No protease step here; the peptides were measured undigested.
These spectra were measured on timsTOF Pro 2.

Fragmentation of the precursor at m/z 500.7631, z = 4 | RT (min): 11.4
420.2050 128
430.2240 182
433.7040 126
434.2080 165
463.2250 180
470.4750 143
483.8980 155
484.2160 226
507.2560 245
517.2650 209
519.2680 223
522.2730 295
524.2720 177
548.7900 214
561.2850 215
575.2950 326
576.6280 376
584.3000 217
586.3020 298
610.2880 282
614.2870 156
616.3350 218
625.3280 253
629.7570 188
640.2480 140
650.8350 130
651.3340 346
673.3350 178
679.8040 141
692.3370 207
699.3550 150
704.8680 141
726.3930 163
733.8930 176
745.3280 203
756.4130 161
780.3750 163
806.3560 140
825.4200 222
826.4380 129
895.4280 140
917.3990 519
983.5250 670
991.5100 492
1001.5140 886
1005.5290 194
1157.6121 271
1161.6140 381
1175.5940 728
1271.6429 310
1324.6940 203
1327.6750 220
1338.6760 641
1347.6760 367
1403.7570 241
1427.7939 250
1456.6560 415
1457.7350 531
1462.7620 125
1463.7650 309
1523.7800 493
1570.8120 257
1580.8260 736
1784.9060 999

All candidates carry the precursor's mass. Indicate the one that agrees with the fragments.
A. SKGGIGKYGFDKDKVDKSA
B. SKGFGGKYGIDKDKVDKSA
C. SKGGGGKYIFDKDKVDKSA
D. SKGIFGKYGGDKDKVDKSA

It is B, SKGFGGKYGIDKDKVDKSA.

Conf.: 0.99
Peak annotations: 420.21: y4, 519.27: y5 +V, 1005.53: y9, 1175.59: y11 +GI, 1338.68: y12 +Y, 733.89: y13++ +K, 1523.78: y14 +G, 576.63: y16+++ +FG, 1784.91: y17 +G, 825.42: b8, 1580.83: b15, 1157.61: y11-H2O, 1463.77: b14-H2O, 430.22: int(VDKS)